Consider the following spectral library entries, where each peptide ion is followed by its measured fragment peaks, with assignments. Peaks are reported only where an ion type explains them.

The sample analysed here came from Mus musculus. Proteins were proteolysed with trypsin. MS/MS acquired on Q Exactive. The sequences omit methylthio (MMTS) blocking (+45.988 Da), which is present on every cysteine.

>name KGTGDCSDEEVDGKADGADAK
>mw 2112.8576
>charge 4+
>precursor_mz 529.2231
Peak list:
147.113: 31% (y_1) / 169.098: 25% (b_2-NH3) / 186.124: 26% (b_2) /
200.140: 13% (y_2-H2O) / 201.123: 19% (y_2-NH3) / 218.150: 100% (y_2) /
241.082: 28% (internal-EE-H2O) / 245.077: 27% (internal-DE) / 259.092: 23% (internal-EE) /
333.177: 15% (y_3) / 344.194: 13% (b_4) / 372.190: 16% (internal-DGKA) /
416.712: 49% (y_9++) / 459.221: 54% (b_5) / 461.234: 38% (y_5) /
474.225: 69% (y_10++) / 523.760: 36% (y_11++) / 576.261: 28% (y_6) /
579.278: 25% (y_12-H2O++) / 588.280: 16% (y_12++) / 608.217: 28% (b_6) /
643.797: 12% (y_13-H2O++) / 647.300: 84% (y_7) / 677.239: 18% (b_7-H2O) /
792.268: 12% (b_8-H2O) / 810.274: 63% (b_8) / 832.416: 22% (y_9) /
939.316: 22% (b_9) / 947.443: 29% (y_10) / 1068.361: 17% (b_10)
END
Assignment confidence: 0.99

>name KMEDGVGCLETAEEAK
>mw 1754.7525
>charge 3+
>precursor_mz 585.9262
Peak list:
129.103: 69% (y_1-H2O) / 130.086: 14% (y_1-NH3) / 147.113: 30% (y_1) /
157.097: 16% (internal-GV) / 173.092: 13% (internal-TA) / 201.088: 18% (internal-AE) /
201.124: 33% (y_2-NH3) / 215.139: 11% (internal-LE-CO) / 218.150: 34% (y_2) /
243.134: 13% (internal-LE) / 259.093: 11% (internal-EE) / 329.182: 23% (y_3-H2O) /
330.129: 19% (internal-AEE) / 347.192: 19% (y_3) / 389.184: 17% (b_3) /
458.222: 13% (y_4-H2O) / 476.236: 38% (y_4) / 547.273: 36% (y_5) /
561.234: 25% (b_5) / 648.321: 100% (y_6) / 660.304: 20% (b_6) /
717.327: 40% (b_7) / 759.351: 34% (y_7-H2O) / 777.364: 68% (y_7) /
866.321: 66% (b_8) / 890.445: 17% (y_8) / 979.399: 18% (b_9)
END
Assignment confidence: 0.99